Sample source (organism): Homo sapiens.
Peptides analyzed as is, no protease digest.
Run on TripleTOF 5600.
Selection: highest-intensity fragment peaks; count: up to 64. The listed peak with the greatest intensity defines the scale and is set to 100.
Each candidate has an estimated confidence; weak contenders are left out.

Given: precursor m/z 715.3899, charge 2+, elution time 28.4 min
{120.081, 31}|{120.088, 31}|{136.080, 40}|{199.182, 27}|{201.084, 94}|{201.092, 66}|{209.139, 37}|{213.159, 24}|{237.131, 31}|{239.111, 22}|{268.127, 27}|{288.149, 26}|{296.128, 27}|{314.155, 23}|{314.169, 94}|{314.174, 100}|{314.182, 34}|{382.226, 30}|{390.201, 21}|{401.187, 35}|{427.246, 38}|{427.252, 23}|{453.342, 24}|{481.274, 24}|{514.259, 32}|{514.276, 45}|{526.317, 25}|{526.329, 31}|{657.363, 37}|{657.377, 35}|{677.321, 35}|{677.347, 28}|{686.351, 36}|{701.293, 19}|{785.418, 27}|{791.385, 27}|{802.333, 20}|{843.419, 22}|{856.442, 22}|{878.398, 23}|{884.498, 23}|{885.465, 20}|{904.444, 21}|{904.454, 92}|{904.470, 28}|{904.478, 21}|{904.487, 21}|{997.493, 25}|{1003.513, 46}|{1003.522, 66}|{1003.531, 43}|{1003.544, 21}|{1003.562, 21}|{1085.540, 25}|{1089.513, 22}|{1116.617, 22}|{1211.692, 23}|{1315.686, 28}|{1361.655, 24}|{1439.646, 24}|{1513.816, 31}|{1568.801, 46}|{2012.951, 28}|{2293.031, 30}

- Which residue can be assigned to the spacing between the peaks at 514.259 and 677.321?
  A gap of 163.062 fits tyrosine (Y), residue mass 163.063.

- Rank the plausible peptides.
  AELLVLNYGTHVT
Reliability: near certain

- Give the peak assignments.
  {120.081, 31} [unknown]|{120.088, 31} [unknown]|{136.080, 40} [unknown]|{199.182, 27} [unknown]|{201.084, 94} [b2]|{201.092, 66} [unknown]|{209.139, 37} [unknown]|{213.159, 24} [unknown]|{237.131, 31} [unknown]|{239.111, 22} [unknown]|{268.127, 27} [unknown]|{288.149, 26} [unknown]|{296.128, 27} [unknown]|{314.155, 23} [unknown]|{314.169, 94} [b3]|{314.174, 100} [unknown]|{314.182, 34} [unknown]|{382.226, 30} [unknown]|{390.201, 21} [unknown]|{401.187, 35} [unknown]|{427.246, 38} [unknown]|{427.252, 23} [b4]|{453.342, 24} [unknown]|{481.274, 24} [unknown]|{514.259, 32} [y5]|{514.276, 45} [unknown]|{526.317, 25} [unknown]|{526.329, 31} [b5]|{657.363, 37} [unknown]|{657.377, 35} [unknown]|{677.321, 35} [y6]|{677.347, 28} [unknown]|{686.351, 36} [unknown]|{701.293, 19} [unknown]|{785.418, 27} [unknown]|{791.385, 27} [y7]|{802.333, 20} [unknown]|{843.419, 22} [unknown]|{856.442, 22} [unknown]|{878.398, 23} [unknown]|{884.498, 23} [unknown]|{885.465, 20} [unknown]|{904.444, 21} [unknown]|{904.454, 92} [y8]|{904.470, 28} [unknown]|{904.478, 21} [unknown]|{904.487, 21} [unknown]|{997.493, 25} [unknown]|{1003.513, 46} [unknown]|{1003.522, 66} [y9]|{1003.531, 43} [unknown]|{1003.544, 21} [unknown]|{1003.562, 21} [unknown]|{1085.540, 25} [unknown]|{1089.513, 22} [unknown]|{1116.617, 22} [y10]|{1211.692, 23} [y11-H2O]|{1315.686, 28} [unknown]|{1361.655, 24} [unknown]|{1439.646, 24} [unknown]|{1513.816, 31} [unknown]|{1568.801, 46} [unknown]|{2012.951, 28} [unknown]|{2293.031, 30} [unknown]